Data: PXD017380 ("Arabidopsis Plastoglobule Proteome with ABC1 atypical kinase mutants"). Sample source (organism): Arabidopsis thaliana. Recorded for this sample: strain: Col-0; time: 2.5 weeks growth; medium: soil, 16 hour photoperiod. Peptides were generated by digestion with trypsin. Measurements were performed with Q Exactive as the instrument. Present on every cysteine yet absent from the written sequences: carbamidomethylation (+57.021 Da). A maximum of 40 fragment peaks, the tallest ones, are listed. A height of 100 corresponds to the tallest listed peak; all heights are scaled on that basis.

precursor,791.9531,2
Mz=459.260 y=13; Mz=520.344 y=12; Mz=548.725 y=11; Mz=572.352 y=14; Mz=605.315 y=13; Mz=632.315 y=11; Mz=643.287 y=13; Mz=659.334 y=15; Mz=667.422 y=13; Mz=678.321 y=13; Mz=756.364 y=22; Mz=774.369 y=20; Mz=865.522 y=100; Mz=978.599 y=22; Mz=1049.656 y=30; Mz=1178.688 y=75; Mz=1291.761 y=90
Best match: YQIEALPTFILFK
Estimated confidence: confident
Intensity explained: 73% | Bonds covered: 7 of 12 | Precursor neutral mass: 1581.892 Da | Residues whose order the peaks leave open: Y1-Q2, P7-T8, I10-K13
Annotated peaks: 520.344 -> y_4, 667.422 -> y_5, 865.522 -> y_7, 978.599 -> y_8, 1049.656 -> y_9, 1178.688 -> y_10, 1291.761 -> y_11, 459.260 -> internal-LPTF